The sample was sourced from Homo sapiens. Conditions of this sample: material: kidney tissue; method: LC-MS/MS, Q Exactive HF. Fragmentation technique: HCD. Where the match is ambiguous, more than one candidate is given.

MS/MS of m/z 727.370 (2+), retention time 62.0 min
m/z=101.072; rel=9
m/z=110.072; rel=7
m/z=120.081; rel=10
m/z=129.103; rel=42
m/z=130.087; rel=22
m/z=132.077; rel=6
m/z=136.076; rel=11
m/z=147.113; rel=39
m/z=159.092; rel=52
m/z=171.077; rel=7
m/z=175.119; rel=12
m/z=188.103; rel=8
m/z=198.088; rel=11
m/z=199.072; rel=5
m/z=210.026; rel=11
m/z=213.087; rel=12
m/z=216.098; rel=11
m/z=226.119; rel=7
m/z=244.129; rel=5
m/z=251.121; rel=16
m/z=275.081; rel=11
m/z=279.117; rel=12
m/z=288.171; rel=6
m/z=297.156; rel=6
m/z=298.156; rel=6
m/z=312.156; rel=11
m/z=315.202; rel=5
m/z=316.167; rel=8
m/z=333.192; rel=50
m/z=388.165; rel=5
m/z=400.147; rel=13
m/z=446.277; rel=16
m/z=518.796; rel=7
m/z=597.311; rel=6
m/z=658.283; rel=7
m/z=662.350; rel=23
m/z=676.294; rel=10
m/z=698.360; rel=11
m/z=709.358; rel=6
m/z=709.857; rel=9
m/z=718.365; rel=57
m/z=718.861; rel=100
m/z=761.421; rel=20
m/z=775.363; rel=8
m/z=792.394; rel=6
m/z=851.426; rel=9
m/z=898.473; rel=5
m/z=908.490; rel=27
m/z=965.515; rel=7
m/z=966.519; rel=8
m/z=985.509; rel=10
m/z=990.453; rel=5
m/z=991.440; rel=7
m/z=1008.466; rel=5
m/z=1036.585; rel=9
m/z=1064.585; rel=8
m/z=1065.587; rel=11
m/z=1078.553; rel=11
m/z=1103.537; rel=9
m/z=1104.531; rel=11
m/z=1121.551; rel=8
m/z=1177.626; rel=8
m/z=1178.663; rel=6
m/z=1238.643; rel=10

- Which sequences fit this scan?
  QSSDKFVSELWK, probability 0.99

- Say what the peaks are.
  a1: 101.072
Imm-F: 120.081
y1-18: 129.103
y1-17: 130.087
y1: 147.113
Imm-W: 159.092
a2: 188.103
b2-18: 198.088
b2-17: 199.072
b2: 216.098
internal-DK: 244.129
y2-17: 316.167
y2: 333.192
b4-18: 400.147
y3: 446.277
y8(2+): 518.796
y5: 662.350
b6-17: 676.294
parent-18(2+): 718.365
parent-17(2+): 718.861
y6: 761.421
b7-17: 775.363
b7: 792.394
y7: 908.490
b9-18: 990.453
b9-17: 991.440
b9: 1008.466
y8: 1036.585
b10-18: 1103.537
b10-17: 1104.531
b10: 1121.551
y10: 1238.643

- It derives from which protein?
  Myosin-9 (MYH9, P35579), residues 602 to 613.

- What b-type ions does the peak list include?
  b2, b7, b9 and b10.

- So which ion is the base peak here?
  m/z 718.861 represents parent-17(2+), namely the whole peptide after loss of ammonia.

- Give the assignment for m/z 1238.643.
  At m/z 1238.643 the ion is y10, which denotes the last 10 residues (SDKFVSELWK), charge 1+.